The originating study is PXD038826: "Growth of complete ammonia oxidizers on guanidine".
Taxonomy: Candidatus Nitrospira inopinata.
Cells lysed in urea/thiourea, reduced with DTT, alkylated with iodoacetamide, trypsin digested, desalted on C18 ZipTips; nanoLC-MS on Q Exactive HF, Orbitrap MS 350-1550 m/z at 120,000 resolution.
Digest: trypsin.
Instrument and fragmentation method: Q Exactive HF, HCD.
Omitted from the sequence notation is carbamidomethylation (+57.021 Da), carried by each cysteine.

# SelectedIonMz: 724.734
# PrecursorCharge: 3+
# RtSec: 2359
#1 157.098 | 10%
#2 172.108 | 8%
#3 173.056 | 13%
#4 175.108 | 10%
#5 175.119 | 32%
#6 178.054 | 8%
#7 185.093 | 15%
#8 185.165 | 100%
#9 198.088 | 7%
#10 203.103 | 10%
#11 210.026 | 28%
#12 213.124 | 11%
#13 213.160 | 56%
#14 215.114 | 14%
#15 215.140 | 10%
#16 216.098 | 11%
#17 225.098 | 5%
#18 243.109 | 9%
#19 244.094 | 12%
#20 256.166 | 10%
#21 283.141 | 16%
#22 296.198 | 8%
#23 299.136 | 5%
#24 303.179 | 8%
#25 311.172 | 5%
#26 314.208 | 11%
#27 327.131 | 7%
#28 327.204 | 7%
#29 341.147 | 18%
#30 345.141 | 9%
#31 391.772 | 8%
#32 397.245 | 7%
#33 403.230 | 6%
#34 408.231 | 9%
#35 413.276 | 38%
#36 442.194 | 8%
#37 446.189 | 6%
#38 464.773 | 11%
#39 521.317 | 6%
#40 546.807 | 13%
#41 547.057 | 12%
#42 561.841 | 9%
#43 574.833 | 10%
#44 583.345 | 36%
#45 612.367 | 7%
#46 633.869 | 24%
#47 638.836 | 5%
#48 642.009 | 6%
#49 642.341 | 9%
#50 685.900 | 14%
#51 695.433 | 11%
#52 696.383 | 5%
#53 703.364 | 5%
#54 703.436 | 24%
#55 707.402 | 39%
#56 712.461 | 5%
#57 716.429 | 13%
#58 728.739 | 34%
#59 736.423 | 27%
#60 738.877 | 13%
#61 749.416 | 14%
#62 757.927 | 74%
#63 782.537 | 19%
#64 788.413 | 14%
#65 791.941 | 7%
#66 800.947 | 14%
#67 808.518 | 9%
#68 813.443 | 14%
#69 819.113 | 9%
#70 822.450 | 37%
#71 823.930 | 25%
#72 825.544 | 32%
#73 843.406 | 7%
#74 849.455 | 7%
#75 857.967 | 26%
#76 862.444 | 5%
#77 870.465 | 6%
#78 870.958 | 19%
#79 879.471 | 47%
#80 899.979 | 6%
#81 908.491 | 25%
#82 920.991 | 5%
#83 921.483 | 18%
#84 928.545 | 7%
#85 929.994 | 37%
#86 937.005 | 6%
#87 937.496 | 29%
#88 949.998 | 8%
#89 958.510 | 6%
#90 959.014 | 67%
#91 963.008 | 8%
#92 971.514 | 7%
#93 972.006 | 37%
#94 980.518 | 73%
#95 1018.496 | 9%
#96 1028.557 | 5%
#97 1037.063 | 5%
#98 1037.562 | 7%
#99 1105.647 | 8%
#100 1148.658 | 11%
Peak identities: 175.108 internal TT-CO, 175.119 y1, 185.093 internal TT-H2O, 185.165 a2, 198.088 internal TN-H2O, 203.103 internal TT, 213.160 b2, 215.140 internal LT, 216.098 internal TN, 244.094 internal NE, 296.198 b3-H2O, 314.208 b3, 327.131 internal TNE-H2O, 341.147 internal PQD, 345.141 internal TNE, 397.245 b4-H2O, 413.276 y6^2+, 442.194 internal TPQD, 446.189 internal TTNE, 574.833 y9-NH3^2+, 583.345 y9^2+, 633.869 y10^2+, 695.433 y5-NH3, 707.402 y11^2+, 712.461 y5, 749.416 y12-NH3^2+, 757.927 y12^2+, 808.518 y6-NH3, 813.443 y13-H2O^2+, 822.450 y13^2+, 825.544 y6, 870.465 y14-H2O^2+, 870.958 y14-NH3^2+, 879.471 y14^2+, 920.991 y15-H2O^2+, 921.483 b16^2+, 929.994 y15^2+, 971.514 y16-H2O^2+, 972.006 y16-NH3^2+, 980.518 y16^2+, 1037.063 y17^2+, 1037.562 y17^2+ isotope, 1148.658 y9-NH3
First choice: VLTTNETFTPQDLPK[Carbamyl]IRR, 0.85
Mods: carbamylation on K15
Elemental formula: C95H158N28O30
Theoretical neutral mass: 2171.1699 Da
Intensity explained: 57%
Bond coverage: 13 of 17
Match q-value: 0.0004
From protein: DUF1318 domain-containing protein (NITINOP_0594, A0A0S4KM82)
Position in protein: 161-178
Organism: Candidatus Nitrospira
Observed mass: 2171.180 Da
Stretches of unproven order: P10-D12, P14-I16